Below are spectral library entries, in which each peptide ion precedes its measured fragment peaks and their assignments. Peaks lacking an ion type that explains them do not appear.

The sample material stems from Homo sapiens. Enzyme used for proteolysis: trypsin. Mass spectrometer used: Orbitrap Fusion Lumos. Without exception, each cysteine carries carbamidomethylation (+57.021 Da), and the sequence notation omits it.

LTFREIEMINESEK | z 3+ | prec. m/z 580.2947
120.08 23 imm(F)
129.10 20 y1-H2O
130.09 14 y1-NH3
147.11 28 y1
187.14 39 a2
215.14 24 b2
228.13 8 internal-IN
244.09 15 internal-NE
258.15 14 y2-H2O
276.16 17 y2
363.19 45 y3
474.22 10 y4-H2O
492.23 22 y4
518.31 14 b4
589.25 14 y5-NH3
606.27 100 y5
619.36 13 a5
647.35 40 b5
719.36 57 y6
732.44 12 a6
753.87 13 y12-H2O^2
760.44 26 b6
762.87 80 y12^2
804.39 13 y13-H2O^2
813.40 73 y13^2
850.40 43 y7
861.48 11 a7
889.48 93 b7
979.44 19 y8
992.52 9 a8
1020.52 60 b8
How sure: high, 99%

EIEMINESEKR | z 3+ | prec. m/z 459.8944
175.12 25 y1
215.14 62 a2
217.14 35 internal-MI-CO
225.12 18 b2-H2O
228.13 14 internal-IN
233.10 26 internal-EM-CO
243.13 8 b2
244.09 6 internal-NE
245.13 8 internal-MI
261.09 17 internal-EM
303.21 27 y2
315.66 7 y5-H2O^2
324.67 6 y5^2
354.17 18 b3-H2O
373.18 7 y6-NH3^2
381.69 46 y6^2
432.26 5 y3
438.23 48 y7^2
503.75 19 y8^2
519.29 42 y4
559.27 20 y9-H2O^2
568.27 9 y9^2
630.32 8 y5-H2O
648.33 42 y5
744.36 8 y6-H2O
745.35 19 y6-NH3
762.37 100 y6
858.43 7 y7-NH3
875.46 38 y7
1006.50 6 y8
How sure: high, 99%